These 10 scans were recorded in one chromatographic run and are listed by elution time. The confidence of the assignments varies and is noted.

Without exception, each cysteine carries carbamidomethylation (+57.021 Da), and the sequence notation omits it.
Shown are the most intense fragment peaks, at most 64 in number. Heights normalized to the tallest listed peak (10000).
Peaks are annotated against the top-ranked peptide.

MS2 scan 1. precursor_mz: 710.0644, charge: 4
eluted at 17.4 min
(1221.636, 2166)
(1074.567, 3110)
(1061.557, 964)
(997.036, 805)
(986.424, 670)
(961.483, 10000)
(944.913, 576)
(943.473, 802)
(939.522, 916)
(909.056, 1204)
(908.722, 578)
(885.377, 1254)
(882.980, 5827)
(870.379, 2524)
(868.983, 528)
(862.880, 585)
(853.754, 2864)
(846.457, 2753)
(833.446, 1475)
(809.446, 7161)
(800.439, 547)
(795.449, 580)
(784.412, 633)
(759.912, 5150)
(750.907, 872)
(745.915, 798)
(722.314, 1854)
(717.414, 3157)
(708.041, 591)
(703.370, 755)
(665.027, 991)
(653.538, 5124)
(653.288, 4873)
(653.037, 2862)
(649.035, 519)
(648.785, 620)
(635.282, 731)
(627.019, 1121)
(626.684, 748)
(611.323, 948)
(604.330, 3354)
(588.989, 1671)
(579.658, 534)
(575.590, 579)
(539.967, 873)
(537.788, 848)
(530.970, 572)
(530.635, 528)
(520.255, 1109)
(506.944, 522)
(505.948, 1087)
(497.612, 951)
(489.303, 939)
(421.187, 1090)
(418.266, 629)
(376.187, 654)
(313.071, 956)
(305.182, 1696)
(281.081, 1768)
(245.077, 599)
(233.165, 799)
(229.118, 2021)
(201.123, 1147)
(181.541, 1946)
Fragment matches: 421.187 [y4] | 520.255 [y5] | 635.282 [y6] | 722.314 [y7] | 885.377 [y8] | 986.424 [y9] | 870.379 [y23+++] | 653.037 [y23++++] | 908.722 [y24+++] | 229.118 [b2] | 201.123 [a2] | 653.288 [y23++++ M+1] | 653.538 [y23++++ M+2] | 909.056 [y24+++ M+1]
Sequences that fit:
* IDPTVTMMQVEEKPDVTYSDVGGCK + a calcium ion in place of two protons (+37.947 Da) (site open): 40%
Observed mass: 2836.228 Da

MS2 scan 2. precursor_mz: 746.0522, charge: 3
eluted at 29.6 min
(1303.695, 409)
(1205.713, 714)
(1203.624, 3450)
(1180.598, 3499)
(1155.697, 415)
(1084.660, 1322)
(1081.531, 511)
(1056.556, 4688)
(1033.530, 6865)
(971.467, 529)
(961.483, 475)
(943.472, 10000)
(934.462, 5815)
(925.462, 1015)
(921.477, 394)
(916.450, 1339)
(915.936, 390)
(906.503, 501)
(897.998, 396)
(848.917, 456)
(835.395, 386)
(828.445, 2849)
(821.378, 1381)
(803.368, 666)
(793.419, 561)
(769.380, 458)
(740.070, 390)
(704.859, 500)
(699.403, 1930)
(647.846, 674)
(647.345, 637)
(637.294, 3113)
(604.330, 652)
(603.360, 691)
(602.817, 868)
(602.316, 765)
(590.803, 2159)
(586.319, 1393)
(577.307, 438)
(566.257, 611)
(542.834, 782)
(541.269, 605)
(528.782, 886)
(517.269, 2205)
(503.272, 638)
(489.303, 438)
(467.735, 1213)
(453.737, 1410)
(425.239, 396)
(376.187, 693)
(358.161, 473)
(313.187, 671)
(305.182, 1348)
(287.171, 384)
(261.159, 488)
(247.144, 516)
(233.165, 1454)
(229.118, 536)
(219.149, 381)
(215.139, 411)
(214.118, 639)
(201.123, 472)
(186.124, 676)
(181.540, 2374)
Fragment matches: none made
Sequences that fit: none found
Observed mass: 2235.135 Da

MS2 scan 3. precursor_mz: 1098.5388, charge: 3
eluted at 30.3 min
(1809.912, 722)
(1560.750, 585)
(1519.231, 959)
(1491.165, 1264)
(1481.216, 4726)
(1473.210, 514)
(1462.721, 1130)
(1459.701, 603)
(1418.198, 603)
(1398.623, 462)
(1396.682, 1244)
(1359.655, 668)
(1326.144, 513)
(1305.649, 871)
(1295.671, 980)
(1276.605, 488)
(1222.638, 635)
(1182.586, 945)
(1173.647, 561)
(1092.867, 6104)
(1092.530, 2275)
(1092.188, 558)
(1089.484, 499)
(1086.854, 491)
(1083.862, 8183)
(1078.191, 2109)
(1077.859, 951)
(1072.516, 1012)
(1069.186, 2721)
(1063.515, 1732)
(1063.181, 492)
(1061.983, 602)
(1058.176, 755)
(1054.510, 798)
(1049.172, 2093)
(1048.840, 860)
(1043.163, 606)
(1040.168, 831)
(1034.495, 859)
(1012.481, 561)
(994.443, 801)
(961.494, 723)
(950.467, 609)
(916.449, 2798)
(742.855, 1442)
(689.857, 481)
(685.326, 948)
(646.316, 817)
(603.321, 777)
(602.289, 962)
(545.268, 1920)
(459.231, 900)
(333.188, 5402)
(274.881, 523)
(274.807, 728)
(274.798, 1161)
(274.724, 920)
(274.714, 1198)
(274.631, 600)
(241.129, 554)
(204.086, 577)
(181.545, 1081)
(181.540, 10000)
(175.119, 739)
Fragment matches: 175.119 [y1] | 333.188 [y3] | 545.268 [y5] | 646.316 [y6] | 961.494 [y9] | 1173.647 [y11] | 1462.721 [y13] | 1418.198 [y26++] | 459.231 [b4] | 685.326 [b6] | 1012.481 [b9] | 1182.586 [b11] | 1295.671 [b12] | 916.449 [b17++] | 1481.216 [b27++] | 241.129 [b2-NH3] | 689.857 [b13-H2O++] | 1092.530 [precursor-H2O+++] | 1092.867 [precursor-NH3+++]
Sequences that fit:
* TRSNPENNVGLITLANDCEVLTTLTPDTGR and a sodium ion in place of a proton (+21.982 Da), position not fixed by the fragments: 40%
Observed mass: 3292.595 Da

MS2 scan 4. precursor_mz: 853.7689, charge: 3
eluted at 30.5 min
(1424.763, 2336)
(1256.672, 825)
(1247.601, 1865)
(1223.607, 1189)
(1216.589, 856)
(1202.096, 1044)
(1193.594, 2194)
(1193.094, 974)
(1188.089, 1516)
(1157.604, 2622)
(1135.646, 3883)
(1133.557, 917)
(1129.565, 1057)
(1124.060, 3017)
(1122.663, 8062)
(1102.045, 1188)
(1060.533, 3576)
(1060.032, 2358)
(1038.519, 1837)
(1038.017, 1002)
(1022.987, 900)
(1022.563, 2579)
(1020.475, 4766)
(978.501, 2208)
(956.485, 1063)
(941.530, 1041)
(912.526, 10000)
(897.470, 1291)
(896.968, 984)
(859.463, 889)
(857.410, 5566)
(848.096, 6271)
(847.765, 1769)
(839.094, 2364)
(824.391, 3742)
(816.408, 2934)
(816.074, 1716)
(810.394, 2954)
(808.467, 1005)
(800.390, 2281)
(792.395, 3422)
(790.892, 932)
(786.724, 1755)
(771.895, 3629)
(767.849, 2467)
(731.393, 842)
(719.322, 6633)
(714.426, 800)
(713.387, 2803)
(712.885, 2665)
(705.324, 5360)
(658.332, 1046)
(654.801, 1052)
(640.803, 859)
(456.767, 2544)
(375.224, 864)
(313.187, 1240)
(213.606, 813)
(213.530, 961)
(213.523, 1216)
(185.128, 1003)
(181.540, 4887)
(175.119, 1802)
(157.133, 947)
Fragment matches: 175.119 [y1] | 714.426 [y6] | 912.526 [y8] | 456.767 [y8++] | 1122.663 [y10] | 790.892 [y13++] | 896.968 [y15++] | 978.501 [y16++] | 1060.032 [y17++] | 1124.060 [y18++] | 1188.089 [y19++] | 792.395 [y19+++] | 1223.607 [y20++] | 816.074 [y20+++] | 185.128 [b2] | 313.187 [b3] | 157.133 [a2] | 847.765 [precursor-H2O+++] | 848.096 [precursor-NH3+++] | 816.408 [y20+++ M+1] | 897.470 [y15++ M+1] | 1060.533 [y17++ M+1]
Sequences that fit:
* LAQQYYLVYQEPIPTAQLVQR, carrying a calcium ion in place of two protons (+37.947 Da) at an undetermined site: 90%
Observed mass: 2558.285 Da

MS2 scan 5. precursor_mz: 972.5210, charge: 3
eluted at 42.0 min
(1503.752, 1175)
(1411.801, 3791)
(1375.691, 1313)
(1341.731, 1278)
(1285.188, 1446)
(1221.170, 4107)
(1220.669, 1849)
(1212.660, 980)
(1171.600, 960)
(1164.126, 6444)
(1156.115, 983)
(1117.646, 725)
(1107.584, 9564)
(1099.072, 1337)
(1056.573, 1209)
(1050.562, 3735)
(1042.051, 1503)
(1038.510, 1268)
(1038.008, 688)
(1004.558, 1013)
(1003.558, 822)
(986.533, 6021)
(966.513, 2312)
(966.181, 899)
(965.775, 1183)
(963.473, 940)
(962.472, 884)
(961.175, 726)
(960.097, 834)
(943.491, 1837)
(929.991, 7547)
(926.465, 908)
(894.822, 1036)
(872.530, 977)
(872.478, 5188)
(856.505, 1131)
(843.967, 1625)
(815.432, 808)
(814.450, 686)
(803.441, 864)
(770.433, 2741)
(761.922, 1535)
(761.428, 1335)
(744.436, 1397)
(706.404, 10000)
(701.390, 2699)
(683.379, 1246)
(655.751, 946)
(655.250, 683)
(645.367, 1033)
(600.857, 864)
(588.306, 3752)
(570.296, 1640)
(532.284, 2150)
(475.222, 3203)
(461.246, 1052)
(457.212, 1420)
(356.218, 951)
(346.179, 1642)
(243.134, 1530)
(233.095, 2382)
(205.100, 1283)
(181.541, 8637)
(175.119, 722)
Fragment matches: 175.119 [y1] | 461.246 [y4] | 532.284 [y5] | 645.367 [y6] | 744.436 [y7] | 872.530 [y8] | 600.857 [y11++] | 1411.801 [y13] | 706.404 [y13++] | 770.433 [y14++] | 843.967 [y15++] | 872.478 [y16++] | 929.991 [y17++] | 986.533 [y18++] | 1050.562 [y19++] | 1107.584 [y20++] | 1164.126 [y21++] | 1220.669 [y22++] | 1285.188 [y23++] | 1341.731 [y24++] | 894.822 [y24+++] | 233.095 [b2] | 346.179 [b3] | 475.222 [b4] | 588.306 [b5] | 701.390 [b6] | 815.432 [b7] | 943.491 [b8] | 1056.573 [b9] | 1171.600 [b10] | 1375.691 [b12] | 1503.752 [b13] | 761.428 [y14-H2O++] | 761.922 [y14-NH3++] | 1042.051 [y19-NH3++] | 1099.072 [y20-NH3++] | 457.212 [b4-H2O] | 570.296 [b5-H2O] | 683.379 [b6-H2O] | 926.465 [b8-NH3] | 205.100 [a2] | 966.181 [precursor-H2O+++] | 966.513 [precursor-NH3+++] | 243.134 [internal-LE] | 356.218 [internal-LEL] | 1221.170 [y22++ M+1]
Sequences that fit:
* TMLELLNQLDGFQPNTQVKVIAATNR as its M+1 isotope: 99%
Backbone bonds with an ion: 19 of 25 | Observed mass: 2914.541 Da (M+1 peak)

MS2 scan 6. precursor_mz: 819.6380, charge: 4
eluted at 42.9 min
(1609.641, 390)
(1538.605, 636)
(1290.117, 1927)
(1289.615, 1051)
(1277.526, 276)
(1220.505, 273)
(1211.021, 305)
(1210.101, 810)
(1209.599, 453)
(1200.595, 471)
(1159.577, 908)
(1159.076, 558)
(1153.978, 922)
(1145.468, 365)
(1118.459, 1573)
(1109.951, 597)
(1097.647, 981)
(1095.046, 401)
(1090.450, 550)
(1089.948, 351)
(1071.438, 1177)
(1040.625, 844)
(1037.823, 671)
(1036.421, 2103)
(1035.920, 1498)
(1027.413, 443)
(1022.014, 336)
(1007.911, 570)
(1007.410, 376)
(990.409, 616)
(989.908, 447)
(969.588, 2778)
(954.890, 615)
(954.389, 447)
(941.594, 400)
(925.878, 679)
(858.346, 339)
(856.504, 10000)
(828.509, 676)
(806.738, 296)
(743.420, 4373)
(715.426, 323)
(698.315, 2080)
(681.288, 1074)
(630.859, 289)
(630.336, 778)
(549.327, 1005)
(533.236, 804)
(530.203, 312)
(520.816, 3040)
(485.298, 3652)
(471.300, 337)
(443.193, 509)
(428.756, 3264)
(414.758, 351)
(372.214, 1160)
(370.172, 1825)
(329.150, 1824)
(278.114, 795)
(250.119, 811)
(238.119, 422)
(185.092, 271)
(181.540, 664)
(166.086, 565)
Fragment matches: 166.086 [y1] | 329.150 [y2] | 443.193 [y3] | 698.315 [y6] | 858.346 [y7] | 1089.948 [y18++] | 1118.459 [y19++] | 1153.978 [y20++] | 630.336 [b6] | 743.420 [b7] | 372.214 [b7++] | 856.504 [b8] | 428.756 [b8++] | 969.588 [b9] | 485.298 [b9++] | 1040.625 [b10] | 520.816 [b10++] | 1097.647 [b11] | 549.327 [b11++] | 630.859 [b12++] | 1095.046 [b20++] | 1159.076 [b21++] | 1209.599 [b22++] | 806.738 [b22+++] | 1289.615 [b23++] | 681.288 [y6-NH3] | 1109.951 [y19-NH3++] | 1145.468 [y20-NH3++] | 1200.595 [b22-H2O++] | 715.426 [a7] | 828.509 [a8] | 941.594 [a9] | 185.092 [internal-PS] | 250.119 [internal-NY-CO] | 278.114 [internal-NY] | 370.172 [internal-PSAN] | 533.236 [internal-PSANY] | 1090.450 [y18++ M+1] | 1159.577 [b21++ M+1] | 1210.101 [b22++ M+1] | 1290.117 [b23++ M+1]
Sequences that fit:
* RPYGVGLLIAGYDDM(+15.99)GPHIFQTCPSANYF: 95%
Backbone bonds with an ion: 14 of 28 | Observed mass: 3274.523 Da

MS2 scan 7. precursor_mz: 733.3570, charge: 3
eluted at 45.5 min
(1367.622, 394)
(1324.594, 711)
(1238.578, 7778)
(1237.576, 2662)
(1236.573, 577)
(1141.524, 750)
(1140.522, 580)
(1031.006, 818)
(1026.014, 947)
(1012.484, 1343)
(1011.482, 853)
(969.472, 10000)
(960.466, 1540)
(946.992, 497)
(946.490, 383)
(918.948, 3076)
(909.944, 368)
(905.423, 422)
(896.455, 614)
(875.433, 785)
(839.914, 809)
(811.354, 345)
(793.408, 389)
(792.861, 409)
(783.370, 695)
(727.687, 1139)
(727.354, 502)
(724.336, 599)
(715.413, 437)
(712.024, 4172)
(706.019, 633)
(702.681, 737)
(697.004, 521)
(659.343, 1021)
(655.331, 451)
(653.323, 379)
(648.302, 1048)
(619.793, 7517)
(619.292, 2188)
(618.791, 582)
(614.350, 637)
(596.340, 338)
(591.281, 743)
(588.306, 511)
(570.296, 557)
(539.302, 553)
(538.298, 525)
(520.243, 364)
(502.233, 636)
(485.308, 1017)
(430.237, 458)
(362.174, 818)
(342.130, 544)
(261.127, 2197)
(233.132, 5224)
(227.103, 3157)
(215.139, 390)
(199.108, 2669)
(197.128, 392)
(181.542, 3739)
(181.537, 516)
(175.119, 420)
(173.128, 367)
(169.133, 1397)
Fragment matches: 485.308 [y4] | 614.350 [y5] | 1324.594 [y11] | 839.914 [y15++] | 875.433 [y16++] | 918.948 [y17++] | 969.472 [y18++] | 1026.014 [y19++] | 261.127 [b2] | 362.174 [b3] | 520.243 [b5] | 591.281 [b6] | 648.302 [b7] | 596.340 [y5-H2O] | 909.944 [y17-H2O++] | 960.466 [y18-H2O++] | 197.128 [b2-CH4SO] | 502.233 [b5-H2O] | 233.132 [a2] | 712.024 [precursor-CH4SO+++] | 727.354 [precursor-H2O+++] | 727.687 [precursor-NH3+++] | 199.108 [internal-EP-CO] | 215.139 [internal-IT] | 227.103 [internal-EP] | 342.130 [internal-DEP]
Sequences that fit:
* M(+15.99)ITSAAGIISLLDEDEPQLK with a calcium ion in place of two protons (+37.947 Da) (unlocalised): 90%
Observed mass: 2197.049 Da

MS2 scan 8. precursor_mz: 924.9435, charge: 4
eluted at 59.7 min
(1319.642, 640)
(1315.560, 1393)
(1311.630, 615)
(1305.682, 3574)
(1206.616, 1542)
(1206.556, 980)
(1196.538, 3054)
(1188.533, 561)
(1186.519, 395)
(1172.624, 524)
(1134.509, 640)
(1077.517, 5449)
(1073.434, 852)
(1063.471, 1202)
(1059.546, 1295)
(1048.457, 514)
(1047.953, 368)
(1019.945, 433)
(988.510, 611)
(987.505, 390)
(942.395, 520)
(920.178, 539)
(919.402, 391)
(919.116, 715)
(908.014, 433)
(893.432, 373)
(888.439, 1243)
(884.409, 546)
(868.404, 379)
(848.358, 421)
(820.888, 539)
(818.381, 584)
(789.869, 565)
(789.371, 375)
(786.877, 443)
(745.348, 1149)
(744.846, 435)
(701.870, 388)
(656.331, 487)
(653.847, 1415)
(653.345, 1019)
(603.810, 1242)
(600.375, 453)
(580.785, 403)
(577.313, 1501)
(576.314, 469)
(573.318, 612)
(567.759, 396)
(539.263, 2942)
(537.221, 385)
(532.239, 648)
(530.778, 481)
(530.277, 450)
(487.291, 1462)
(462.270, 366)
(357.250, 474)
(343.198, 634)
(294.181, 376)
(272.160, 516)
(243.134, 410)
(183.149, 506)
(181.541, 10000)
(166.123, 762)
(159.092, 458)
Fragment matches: 294.181 [y2] | 577.313 [y4] | 893.432 [y7] | 1077.517 [y9] | 539.263 [y9++] | 1206.556 [y10] | 1319.642 [y11] | 1047.953 [y18++] | 1196.538 [y21++] | 462.270 [b4] | 576.314 [b5] | 988.510 [b9] | 1059.546 [b10] | 530.277 [b10++] | 1206.616 [b11] | 603.810 [b11++] | 1305.682 [b12] | 653.345 [b12++] | 701.870 [b13++] | 243.134 [internal-LE] | 272.160 [internal-TVA] | 159.092 [immonium W] | 530.778 [b10++ M+1] | 653.847 [b12++ M+1] | 1048.457 [y18++ M+1]
Sequences that fit:
* KIGYNPDTVAFVPISGWN(+0.98)GDNMLEPSANMPWFK: 70%
* KIGYNPDTVAFVPISGWNGDN(+0.98)MLEPSANMPWFK: 10%
Observed mass: 3695.745 Da

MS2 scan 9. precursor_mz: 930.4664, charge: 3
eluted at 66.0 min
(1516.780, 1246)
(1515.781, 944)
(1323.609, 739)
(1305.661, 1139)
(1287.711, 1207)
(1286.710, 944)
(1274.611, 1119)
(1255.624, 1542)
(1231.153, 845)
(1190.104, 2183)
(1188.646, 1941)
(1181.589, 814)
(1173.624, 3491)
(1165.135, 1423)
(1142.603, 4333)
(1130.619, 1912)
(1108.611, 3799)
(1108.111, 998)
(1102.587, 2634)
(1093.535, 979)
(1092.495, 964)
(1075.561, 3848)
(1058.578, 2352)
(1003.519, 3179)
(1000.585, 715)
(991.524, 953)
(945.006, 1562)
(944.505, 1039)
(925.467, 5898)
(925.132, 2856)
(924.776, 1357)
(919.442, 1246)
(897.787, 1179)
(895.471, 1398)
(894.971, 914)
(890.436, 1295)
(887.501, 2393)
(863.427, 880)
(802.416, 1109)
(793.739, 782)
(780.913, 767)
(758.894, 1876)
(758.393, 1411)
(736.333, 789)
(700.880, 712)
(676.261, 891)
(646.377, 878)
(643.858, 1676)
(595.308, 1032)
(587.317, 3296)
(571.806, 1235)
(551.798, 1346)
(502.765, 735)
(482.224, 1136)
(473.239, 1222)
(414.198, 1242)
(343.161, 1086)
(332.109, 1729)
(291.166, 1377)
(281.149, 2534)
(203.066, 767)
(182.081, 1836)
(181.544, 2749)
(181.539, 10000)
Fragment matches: 182.081 [y1] | 281.149 [y2] | 1274.611 [y10] | 890.436 [b9] | 1003.519 [b10] | 1102.587 [b11] | 551.798 [b11++] | 1173.624 [b12] | 587.317 [b12++] | 1286.710 [b13] | 643.858 [b13++] | 700.880 [b14++] | 1515.781 [b15] | 758.393 [b15++] | 343.161 [internal-IND] | 414.198 [internal-AIND] | 473.239 [internal-DPFI] | 758.894 [b15++ M+1] | 1287.711 [b13 M+1] | 1516.780 [b15 M+1]
Sequences that fit:
* AAFNSGKVDIVAINDPFIDLNYMVY: 90%
Backbone bonds with an ion: 9 of 24 | Observed mass: 2788.377 Da

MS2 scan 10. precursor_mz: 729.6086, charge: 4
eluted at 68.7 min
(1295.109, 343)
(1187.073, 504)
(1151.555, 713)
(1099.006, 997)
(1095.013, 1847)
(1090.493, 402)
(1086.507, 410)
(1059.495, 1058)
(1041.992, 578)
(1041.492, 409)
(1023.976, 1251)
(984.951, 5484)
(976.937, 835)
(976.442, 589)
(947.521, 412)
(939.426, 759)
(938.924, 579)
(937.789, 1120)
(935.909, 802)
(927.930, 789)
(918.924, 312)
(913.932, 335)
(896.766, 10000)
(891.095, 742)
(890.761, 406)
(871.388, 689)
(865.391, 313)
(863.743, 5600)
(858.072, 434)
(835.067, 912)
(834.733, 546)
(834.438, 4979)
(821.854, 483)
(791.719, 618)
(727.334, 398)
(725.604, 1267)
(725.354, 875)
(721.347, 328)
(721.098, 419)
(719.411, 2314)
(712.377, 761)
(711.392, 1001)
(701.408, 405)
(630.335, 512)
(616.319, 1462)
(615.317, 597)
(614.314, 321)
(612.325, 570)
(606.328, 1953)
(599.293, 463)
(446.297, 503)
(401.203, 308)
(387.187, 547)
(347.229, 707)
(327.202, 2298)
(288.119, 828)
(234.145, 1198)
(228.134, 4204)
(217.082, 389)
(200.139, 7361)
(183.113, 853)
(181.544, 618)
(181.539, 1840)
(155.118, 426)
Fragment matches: 234.145 [y2] | 347.229 [y3] | 446.297 [y4] | 606.328 [y5] | 719.411 [y6] | 834.438 [y7] | 947.521 [y8] | 865.391 [y16++] | 938.924 [y17++] | 1023.976 [y19++] | 1059.495 [y20++] | 1095.013 [y21++] | 1151.555 [y22++] | 1187.073 [y23++] | 1295.109 [y25++] | 228.134 [b2] | 327.202 [b3] | 614.314 [b6] | 1086.507 [y21-NH3++] | 200.139 [a2] | 725.354 [precursor-NH3++++] | 217.082 [internal-SE] | 288.119 [internal-SEA] | 387.187 [internal-VSEA] | 401.203 [internal-SEAI] | 725.604 [precursor-NH3++++ M+1] | 939.426 [y17++ M+1]
Sequences that fit:
* NLVSEAIAAGIFNDLGSGSNIDLCVISK plus a calcium ion in place of two protons (+37.947 Da), site not determined: 90%
Observed mass: 2914.405 Da

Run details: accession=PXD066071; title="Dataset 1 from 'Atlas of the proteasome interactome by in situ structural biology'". Organism: Homo sapiens. Experimental condition: treatment: in situ SDA crosslinking with UV; fraction: SEC fraction 5. Protein cleavage by trypsin. The measurements were made on Orbitrap Eclipse.